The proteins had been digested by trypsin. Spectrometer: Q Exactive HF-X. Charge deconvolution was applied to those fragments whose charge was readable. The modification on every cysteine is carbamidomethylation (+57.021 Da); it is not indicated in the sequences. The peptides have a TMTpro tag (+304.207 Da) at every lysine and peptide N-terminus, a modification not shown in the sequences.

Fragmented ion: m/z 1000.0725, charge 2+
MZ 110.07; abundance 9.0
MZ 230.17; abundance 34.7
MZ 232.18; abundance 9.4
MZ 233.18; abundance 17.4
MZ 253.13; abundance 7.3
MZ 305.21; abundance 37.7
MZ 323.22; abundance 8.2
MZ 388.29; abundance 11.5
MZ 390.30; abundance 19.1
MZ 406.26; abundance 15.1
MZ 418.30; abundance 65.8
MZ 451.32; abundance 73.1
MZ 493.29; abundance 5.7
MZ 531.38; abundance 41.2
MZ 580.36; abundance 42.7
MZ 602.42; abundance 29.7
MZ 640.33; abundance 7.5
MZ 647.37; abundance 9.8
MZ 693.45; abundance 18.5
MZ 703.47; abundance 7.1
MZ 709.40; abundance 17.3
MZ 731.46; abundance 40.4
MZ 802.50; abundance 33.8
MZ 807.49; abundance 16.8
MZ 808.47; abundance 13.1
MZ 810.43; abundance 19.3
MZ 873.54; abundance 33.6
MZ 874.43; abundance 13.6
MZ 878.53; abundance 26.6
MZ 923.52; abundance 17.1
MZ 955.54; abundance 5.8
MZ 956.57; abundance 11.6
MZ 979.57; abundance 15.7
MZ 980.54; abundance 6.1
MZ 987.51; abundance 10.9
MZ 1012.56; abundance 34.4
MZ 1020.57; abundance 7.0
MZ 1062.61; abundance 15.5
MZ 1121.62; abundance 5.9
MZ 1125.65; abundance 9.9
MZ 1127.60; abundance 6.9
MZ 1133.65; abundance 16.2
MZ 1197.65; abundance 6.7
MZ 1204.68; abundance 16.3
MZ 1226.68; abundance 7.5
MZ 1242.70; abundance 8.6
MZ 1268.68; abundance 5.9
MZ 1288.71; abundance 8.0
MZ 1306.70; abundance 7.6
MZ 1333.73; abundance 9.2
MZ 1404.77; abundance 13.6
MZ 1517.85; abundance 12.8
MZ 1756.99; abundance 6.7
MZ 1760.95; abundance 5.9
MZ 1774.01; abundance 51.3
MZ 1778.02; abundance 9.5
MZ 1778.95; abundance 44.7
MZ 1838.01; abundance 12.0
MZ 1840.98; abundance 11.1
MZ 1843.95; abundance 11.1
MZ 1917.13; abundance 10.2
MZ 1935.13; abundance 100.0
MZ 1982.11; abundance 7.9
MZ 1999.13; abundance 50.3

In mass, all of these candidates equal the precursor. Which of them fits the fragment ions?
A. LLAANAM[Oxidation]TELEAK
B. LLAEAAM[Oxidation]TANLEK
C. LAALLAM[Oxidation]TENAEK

B fits best.

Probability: 99%
Peak annotations: 451.32 y1+ | 418.30 b1+ | 1999.13 parent+ | 580.36 y2+ | 531.38 b2+ | 731.46 b4+ | 305.21 cleaved tag | 802.50 b5+ | 873.54 b6+ | 602.42 b3+ | 878.53 y5+ | 390.30 a1+ | 693.45 y3+ | 807.49 y4+ | 1204.68 y9-CH4SO+ | 1133.65 y8-CH4SO+ | 979.57 y6+ | 1062.61 y7-CH4SO+ | 1404.77 y11-CH4SO+ | 1517.85 y12-CH4SO+ | 956.57 b7-CH4SO+ | 1333.73 y10-CH4SO+ | 1242.70 b10-CH4SO+ | 1306.70 b10+ | 703.47 a4+ | 1020.57 b7+ | 1197.65 y8+ | 1121.62 b8+ | 1268.68 y9+